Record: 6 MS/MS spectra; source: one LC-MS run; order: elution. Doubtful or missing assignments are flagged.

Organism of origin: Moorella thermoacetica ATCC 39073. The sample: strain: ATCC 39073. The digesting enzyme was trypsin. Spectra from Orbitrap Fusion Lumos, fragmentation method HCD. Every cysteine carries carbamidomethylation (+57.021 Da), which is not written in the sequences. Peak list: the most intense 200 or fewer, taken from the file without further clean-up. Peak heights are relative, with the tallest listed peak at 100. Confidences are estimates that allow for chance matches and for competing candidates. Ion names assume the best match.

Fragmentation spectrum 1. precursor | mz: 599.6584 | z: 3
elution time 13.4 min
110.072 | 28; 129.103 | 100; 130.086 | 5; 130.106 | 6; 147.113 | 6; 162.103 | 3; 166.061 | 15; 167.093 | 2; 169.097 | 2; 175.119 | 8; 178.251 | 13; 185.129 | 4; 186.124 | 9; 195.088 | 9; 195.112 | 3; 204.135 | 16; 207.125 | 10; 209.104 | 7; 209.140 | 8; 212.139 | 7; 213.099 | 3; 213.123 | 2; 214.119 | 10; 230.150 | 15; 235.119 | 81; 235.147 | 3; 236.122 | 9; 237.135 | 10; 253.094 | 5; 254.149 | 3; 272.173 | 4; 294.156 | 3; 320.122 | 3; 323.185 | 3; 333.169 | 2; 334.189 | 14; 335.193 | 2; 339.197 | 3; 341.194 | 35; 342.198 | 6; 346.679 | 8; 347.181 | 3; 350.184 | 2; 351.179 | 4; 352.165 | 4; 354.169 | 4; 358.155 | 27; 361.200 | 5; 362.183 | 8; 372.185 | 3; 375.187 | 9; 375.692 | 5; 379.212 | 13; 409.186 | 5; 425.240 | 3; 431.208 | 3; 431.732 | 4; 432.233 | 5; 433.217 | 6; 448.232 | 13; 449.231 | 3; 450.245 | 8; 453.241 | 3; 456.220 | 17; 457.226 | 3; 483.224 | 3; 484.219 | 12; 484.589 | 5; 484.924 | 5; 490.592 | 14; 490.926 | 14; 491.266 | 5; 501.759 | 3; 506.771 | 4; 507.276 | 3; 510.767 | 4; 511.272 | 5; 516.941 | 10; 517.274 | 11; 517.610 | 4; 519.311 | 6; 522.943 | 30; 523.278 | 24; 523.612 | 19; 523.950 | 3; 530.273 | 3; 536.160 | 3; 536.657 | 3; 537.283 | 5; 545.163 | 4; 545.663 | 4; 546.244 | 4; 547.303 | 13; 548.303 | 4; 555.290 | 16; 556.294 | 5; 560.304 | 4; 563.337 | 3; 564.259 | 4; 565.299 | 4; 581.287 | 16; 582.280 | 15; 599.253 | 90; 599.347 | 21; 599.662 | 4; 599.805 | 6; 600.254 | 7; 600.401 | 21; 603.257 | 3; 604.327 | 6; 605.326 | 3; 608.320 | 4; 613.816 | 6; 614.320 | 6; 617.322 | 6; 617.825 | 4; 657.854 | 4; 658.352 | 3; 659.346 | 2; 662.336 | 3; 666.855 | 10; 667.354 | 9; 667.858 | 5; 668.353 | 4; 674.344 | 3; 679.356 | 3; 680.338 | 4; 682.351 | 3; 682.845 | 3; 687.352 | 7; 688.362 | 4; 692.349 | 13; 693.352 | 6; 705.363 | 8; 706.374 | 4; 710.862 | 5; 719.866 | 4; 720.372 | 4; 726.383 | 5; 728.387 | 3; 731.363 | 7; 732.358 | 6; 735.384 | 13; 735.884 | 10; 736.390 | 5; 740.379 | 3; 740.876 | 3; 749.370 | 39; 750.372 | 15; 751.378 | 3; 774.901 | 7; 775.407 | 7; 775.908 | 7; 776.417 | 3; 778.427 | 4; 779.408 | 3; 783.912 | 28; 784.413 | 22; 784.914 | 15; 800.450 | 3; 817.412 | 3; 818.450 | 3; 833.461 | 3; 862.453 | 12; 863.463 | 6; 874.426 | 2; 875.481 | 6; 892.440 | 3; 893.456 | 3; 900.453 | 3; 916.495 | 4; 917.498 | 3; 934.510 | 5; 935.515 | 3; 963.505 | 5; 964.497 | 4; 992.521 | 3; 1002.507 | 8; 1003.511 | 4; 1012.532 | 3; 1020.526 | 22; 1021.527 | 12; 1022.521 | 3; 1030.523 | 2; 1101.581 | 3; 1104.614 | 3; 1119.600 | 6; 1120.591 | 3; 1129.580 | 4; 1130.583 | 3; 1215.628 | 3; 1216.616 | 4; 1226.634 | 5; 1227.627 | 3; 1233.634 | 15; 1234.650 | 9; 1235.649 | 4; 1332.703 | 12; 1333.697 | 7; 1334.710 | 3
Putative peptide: none found

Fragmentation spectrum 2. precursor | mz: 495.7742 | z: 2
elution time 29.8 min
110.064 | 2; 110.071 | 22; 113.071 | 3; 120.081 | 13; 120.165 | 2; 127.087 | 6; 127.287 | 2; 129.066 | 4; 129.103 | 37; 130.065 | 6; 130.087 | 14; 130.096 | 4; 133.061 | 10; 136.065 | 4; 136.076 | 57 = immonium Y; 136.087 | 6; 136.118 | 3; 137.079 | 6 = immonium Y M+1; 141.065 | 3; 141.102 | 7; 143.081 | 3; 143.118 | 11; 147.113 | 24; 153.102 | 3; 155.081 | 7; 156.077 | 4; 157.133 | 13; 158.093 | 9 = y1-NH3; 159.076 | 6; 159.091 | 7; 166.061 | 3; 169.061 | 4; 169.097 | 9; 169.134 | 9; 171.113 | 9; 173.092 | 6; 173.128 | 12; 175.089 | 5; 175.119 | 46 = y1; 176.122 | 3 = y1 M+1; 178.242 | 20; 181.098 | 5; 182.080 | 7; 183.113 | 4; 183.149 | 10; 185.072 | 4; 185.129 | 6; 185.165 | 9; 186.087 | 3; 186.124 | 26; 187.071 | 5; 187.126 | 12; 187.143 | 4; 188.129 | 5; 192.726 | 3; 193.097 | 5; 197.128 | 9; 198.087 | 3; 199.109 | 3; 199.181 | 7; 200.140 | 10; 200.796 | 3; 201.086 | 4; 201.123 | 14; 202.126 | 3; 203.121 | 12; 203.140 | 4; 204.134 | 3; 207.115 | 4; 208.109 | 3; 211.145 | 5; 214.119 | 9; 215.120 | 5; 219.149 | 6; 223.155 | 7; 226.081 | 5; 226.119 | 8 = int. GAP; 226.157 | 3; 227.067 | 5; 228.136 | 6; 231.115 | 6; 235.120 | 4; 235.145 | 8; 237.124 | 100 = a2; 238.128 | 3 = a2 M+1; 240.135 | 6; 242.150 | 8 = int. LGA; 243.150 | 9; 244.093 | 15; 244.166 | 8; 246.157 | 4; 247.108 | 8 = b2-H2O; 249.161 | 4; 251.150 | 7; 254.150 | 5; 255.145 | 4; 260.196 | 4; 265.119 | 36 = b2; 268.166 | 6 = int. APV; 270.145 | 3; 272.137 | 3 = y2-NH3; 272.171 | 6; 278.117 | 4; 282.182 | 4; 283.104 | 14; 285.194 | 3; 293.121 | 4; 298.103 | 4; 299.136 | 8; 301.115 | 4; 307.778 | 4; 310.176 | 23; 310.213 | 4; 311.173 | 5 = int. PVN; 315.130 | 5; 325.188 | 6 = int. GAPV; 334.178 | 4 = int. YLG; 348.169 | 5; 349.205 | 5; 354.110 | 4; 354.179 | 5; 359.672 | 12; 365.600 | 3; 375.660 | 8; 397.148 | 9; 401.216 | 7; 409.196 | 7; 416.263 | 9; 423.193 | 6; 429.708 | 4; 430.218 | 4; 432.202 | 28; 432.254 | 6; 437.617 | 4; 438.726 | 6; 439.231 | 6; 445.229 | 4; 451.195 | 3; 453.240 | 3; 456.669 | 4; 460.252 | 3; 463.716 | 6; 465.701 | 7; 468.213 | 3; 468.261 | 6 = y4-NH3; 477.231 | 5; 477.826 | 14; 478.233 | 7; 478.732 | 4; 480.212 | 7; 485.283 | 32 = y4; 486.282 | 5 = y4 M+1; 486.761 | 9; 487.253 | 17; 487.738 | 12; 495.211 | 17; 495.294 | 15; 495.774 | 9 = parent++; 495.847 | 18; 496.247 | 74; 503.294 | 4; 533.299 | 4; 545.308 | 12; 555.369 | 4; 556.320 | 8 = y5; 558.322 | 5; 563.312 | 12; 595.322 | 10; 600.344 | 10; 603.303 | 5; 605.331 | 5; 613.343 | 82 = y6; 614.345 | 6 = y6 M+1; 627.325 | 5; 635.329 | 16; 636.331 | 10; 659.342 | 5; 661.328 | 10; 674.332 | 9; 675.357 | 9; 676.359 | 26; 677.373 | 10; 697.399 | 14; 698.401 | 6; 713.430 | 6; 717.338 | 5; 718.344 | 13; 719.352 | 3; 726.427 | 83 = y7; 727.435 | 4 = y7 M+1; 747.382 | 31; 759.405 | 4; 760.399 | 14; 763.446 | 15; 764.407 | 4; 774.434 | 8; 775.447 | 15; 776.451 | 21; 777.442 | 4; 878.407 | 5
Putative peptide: TYLGAPVNR, probability 85%; something unlisted, probability 15%
Mods: none | Monoisotopic mass: 989.5294 Da

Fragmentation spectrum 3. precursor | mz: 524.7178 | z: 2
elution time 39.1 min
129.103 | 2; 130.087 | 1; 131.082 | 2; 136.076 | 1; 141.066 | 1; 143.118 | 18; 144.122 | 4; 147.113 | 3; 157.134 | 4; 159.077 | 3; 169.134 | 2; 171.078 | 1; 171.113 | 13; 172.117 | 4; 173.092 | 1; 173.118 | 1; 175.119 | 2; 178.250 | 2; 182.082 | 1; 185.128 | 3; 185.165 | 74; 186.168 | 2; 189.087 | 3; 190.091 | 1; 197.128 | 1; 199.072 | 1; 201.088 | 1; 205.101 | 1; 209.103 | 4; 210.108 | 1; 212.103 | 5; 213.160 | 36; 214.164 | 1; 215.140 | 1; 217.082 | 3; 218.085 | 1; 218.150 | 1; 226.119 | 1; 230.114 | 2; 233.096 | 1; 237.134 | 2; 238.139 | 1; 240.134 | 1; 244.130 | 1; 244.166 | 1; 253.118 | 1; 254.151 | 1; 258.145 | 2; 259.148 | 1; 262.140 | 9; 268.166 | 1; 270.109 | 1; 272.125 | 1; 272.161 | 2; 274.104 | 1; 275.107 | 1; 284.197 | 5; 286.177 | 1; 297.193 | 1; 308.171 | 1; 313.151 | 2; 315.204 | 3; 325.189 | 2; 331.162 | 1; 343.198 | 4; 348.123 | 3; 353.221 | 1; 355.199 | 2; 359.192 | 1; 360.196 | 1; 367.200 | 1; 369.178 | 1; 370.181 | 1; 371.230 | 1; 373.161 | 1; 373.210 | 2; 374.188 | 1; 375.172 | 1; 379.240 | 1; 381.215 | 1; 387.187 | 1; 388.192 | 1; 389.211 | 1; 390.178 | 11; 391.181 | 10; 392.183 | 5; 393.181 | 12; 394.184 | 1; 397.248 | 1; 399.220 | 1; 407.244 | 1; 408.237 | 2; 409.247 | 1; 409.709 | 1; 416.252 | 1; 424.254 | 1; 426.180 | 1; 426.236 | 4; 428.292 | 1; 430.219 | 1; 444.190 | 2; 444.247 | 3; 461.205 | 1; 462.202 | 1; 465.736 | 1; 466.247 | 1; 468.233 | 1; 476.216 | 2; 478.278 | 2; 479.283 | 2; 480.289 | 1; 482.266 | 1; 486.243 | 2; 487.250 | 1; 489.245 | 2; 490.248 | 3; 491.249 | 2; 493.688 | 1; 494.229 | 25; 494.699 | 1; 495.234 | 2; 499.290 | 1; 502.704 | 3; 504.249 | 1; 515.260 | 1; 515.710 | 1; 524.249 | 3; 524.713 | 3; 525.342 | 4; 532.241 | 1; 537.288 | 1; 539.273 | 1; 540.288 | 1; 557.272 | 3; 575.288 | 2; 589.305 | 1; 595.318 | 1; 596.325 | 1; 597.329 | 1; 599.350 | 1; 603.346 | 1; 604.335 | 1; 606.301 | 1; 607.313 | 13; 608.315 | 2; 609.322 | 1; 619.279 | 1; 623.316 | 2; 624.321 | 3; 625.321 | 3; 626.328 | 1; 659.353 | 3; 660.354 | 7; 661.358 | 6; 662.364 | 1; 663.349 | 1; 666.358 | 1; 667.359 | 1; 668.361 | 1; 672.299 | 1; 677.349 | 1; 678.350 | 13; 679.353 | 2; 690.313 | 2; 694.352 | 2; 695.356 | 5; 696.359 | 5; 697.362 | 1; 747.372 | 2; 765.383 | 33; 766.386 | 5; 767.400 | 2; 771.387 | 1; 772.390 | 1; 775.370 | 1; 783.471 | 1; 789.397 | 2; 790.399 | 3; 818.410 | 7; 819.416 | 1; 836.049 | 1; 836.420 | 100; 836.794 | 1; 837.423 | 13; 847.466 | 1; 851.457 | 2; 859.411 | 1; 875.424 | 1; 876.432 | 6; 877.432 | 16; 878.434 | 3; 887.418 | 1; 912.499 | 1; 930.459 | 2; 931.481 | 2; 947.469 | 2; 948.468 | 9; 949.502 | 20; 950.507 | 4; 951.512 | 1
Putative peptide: unidentified
Some peaks fit a peptide that may have been co-isolated: VLASAITMDK (2+), giving y1 147.113, b2 213.160, y2 262.140, b3 284.197, b4 371.230, y3 393.181, y4 494.229, y5 607.313, y6 678.350, y7 765.383, y8 836.420, y9 949.502

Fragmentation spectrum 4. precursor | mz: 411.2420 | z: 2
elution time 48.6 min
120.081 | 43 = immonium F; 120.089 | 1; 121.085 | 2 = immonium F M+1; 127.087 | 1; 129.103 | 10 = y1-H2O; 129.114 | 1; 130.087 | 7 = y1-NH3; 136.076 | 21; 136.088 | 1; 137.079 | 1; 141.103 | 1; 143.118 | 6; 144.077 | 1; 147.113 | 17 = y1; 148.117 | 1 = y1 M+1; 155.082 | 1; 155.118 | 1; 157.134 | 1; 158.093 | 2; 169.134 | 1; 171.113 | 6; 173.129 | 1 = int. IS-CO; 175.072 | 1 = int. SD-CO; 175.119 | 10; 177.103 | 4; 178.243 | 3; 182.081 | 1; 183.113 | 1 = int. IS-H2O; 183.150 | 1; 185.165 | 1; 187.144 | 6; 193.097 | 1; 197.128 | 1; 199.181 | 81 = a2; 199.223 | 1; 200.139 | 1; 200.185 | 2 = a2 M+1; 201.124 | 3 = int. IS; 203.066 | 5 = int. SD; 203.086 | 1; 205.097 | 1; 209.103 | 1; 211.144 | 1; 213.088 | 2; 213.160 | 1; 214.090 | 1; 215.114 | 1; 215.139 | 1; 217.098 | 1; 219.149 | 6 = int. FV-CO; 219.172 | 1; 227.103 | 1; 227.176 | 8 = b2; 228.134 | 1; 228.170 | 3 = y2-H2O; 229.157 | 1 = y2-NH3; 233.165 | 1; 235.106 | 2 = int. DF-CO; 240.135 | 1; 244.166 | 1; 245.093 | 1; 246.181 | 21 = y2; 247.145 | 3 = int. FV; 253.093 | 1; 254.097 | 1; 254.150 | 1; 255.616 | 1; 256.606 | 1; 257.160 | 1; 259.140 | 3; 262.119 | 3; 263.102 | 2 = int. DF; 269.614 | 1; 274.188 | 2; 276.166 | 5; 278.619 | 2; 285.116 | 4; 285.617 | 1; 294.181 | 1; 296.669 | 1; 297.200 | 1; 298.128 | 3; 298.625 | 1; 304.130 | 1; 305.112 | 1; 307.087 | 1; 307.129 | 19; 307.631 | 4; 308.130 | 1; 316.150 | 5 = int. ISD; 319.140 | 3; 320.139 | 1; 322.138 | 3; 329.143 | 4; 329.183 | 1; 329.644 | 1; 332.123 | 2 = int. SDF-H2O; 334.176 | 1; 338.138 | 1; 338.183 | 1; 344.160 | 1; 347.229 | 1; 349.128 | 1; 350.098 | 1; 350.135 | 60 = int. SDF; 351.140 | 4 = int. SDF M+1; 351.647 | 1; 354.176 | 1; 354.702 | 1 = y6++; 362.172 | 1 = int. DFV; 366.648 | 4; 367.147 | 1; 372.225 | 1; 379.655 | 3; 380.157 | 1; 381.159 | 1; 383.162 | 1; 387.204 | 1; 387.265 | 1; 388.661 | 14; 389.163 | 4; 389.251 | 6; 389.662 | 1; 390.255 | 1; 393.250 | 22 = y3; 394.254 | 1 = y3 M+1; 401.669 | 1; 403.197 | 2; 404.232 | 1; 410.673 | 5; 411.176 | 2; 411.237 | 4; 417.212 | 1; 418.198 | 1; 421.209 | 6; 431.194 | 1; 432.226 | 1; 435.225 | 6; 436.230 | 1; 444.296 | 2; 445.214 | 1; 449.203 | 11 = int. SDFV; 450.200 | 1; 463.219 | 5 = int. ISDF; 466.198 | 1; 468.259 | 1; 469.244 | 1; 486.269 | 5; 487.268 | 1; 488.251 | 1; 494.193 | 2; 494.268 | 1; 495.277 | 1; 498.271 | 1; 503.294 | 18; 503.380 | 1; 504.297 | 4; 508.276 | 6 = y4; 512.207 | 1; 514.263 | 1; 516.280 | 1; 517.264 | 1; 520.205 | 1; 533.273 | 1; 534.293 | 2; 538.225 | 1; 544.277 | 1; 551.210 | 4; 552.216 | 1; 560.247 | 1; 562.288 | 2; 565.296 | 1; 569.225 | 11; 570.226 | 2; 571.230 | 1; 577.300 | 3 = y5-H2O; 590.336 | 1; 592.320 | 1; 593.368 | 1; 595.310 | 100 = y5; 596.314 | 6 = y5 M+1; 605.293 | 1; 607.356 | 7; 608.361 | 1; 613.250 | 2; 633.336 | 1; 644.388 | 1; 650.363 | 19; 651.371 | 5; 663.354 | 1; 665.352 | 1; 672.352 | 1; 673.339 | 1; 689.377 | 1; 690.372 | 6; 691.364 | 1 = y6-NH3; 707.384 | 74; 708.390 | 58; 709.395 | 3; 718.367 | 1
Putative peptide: LISDFVK, probability 85%; something unlisted, probability 15%
Mods: none | Monoisotopic mass: 820.4695 Da
Probably mixed in: IGFNLTR (2+), giving b2 171.113, y1 175.119, y2 276.166, y3 389.251, b4 432.226, y4 503.294, y5 650.363, y6 707.384

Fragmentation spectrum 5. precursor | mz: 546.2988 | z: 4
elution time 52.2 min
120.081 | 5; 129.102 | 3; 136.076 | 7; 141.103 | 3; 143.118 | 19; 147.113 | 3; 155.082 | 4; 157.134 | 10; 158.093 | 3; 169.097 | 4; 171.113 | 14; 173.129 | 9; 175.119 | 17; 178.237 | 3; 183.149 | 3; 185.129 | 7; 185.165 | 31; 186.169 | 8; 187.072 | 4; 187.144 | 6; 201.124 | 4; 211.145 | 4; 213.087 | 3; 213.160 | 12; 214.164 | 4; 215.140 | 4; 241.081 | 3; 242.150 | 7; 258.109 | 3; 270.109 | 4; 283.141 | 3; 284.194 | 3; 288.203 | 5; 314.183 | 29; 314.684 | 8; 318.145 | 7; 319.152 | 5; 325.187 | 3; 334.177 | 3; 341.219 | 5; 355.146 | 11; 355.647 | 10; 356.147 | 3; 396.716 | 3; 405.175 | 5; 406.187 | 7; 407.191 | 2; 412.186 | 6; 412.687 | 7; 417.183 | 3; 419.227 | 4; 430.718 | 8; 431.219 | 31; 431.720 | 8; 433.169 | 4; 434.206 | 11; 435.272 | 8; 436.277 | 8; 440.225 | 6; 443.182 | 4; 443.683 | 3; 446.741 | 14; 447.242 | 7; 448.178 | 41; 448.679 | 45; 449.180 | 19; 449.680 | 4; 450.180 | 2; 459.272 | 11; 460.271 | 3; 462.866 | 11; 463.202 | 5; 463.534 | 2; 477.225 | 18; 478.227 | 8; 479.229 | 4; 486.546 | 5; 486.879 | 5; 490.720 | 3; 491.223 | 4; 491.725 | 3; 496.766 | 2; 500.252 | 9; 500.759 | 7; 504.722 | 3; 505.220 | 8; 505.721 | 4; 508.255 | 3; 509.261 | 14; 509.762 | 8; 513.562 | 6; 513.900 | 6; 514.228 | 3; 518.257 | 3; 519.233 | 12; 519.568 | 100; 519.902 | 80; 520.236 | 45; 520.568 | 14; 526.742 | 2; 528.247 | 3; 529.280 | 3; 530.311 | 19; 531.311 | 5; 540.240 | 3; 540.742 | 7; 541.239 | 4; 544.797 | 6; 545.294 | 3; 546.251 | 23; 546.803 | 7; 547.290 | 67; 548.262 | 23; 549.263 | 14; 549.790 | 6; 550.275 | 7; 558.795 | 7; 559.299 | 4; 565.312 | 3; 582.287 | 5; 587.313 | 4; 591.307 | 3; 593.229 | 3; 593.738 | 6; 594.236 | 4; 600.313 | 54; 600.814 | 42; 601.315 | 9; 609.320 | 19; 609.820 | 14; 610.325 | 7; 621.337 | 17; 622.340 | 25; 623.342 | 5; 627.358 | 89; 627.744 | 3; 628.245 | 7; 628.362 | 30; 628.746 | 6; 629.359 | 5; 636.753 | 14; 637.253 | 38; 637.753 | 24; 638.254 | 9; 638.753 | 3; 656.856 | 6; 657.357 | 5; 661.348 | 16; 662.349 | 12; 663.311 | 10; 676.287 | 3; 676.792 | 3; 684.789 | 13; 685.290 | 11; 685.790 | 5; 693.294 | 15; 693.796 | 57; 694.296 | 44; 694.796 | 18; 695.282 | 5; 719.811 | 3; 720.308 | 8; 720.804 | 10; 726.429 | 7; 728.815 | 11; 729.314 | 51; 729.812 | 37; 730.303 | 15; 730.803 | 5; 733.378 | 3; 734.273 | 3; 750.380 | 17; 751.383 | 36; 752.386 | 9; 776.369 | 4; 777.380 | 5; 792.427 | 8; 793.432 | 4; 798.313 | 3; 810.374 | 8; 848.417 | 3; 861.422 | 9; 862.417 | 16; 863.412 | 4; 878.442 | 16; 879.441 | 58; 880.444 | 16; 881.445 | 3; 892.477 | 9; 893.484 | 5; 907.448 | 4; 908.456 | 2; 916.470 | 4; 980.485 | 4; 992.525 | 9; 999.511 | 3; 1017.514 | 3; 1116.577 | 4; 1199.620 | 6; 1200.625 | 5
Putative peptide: unknown
Some peaks fit a peptide that may have been co-isolated: VLQEGEFLR (2+), giving y1 175.119, b2 213.160, y2 288.203, b3 341.219, y3 435.272, y5 621.337, y6 750.380, y7 878.442

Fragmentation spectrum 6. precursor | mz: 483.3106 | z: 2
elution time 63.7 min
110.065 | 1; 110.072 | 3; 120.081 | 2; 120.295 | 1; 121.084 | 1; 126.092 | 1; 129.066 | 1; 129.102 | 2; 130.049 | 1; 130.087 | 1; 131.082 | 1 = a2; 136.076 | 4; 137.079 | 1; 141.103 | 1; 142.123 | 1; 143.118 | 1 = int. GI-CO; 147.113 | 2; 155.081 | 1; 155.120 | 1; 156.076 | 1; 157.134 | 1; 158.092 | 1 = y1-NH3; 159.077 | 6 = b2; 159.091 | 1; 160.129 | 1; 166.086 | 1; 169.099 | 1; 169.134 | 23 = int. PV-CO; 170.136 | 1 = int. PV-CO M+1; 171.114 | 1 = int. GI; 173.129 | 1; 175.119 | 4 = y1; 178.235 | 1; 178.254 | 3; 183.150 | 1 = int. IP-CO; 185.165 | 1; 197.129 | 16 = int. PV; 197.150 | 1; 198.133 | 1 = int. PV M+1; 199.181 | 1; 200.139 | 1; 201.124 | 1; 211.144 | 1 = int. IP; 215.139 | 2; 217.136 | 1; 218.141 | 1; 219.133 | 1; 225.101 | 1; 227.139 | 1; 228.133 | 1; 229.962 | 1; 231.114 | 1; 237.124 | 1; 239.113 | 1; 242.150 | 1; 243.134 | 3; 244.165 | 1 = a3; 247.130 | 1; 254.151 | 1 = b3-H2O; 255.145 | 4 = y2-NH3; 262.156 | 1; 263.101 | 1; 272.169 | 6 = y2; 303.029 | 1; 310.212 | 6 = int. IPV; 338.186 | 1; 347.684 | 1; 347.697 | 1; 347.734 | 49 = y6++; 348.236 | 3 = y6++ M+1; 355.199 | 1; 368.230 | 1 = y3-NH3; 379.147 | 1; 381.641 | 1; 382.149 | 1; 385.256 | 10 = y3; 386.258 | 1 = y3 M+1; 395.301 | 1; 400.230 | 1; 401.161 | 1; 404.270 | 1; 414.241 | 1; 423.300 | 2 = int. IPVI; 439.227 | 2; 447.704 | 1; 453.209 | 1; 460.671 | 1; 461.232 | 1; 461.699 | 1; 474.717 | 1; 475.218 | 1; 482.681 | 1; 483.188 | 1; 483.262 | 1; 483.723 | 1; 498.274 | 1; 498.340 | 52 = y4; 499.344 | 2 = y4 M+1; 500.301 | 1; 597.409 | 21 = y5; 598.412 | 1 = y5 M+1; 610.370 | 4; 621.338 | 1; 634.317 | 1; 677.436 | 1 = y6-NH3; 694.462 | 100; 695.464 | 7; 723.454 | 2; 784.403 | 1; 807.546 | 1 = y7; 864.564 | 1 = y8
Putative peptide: TGIPVILPR, probability 99%
Mods: none | Monoisotopic mass: 964.6070 Da